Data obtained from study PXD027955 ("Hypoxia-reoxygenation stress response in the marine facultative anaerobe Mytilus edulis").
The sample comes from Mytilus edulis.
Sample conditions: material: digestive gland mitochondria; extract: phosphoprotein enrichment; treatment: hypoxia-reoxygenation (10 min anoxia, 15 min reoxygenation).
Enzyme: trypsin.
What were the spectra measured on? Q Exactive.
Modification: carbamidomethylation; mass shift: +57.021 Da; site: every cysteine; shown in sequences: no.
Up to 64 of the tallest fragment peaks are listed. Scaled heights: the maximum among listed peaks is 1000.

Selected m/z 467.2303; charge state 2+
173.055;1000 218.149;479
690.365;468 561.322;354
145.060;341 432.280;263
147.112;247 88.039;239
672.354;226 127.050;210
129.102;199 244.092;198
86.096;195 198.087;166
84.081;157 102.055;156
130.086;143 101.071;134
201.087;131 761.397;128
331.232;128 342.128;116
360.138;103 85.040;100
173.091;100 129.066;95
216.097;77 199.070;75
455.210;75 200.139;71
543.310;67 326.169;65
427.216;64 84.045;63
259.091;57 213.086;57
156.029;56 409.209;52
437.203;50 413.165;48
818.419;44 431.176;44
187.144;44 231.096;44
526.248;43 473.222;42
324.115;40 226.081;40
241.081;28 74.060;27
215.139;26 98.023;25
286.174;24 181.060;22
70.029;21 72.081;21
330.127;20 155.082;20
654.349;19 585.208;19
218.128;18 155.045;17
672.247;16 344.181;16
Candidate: DGAEETIAK
Probability: 99%
Mods: none; Monoisotopic mass: 932.4451 Da; Precursor error: +1.0 ppm; Share of listed intensity explained: 85%; Bond coverage: 8 of 8; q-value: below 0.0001; Protein match: CANX (MEDL_52461, A0A8S3U3S3); Residues: 83-91; Protein's organism: Mytilus edulis; Measured neutral mass: 932.446 Da; Residues whose order the peaks leave open: none
Fragment annotation: 147.112 (y1), 218.149 (y2), 331.232 (y3), 432.280 (y4), 561.322 (y5), 690.365 (y6), 761.397 (y7), 818.419 (y8), 173.055 (b2), 244.092 (b3), 129.102 (y1-18), 130.086 (y1-17), 200.139 (y2-18), 543.310 (y5-18), 672.354 (y6-18), 155.045 (b2-18), 226.081 (b3-18), 585.208 (b6-18), 88.039 (a1), 145.060 (a2), 216.097 (a3), 101.071 (internal GA-28), 129.066 (internal GA), 173.091 (internal AE-28), 187.144 (internal TI-28), 201.087 (internal AE), 213.086 (internal ET-18), 215.139 (internal TI), 231.096 (internal ET), 241.081 (internal EE-18), 259.091 (internal EE), 286.174 (internal TIA), 326.169 (internal ETI-18), 330.127 (internal AEE), 342.128 (internal EET-18), 344.181 (internal ETI), 360.138 (internal EET), 431.176 (internal AEET), 473.222 (internal EETI), 74.060 (immonium T), 84.045 (immonium E-18), 84.081 (immonium K-17), 86.096 (immonium L/I), 102.055 (immonium E)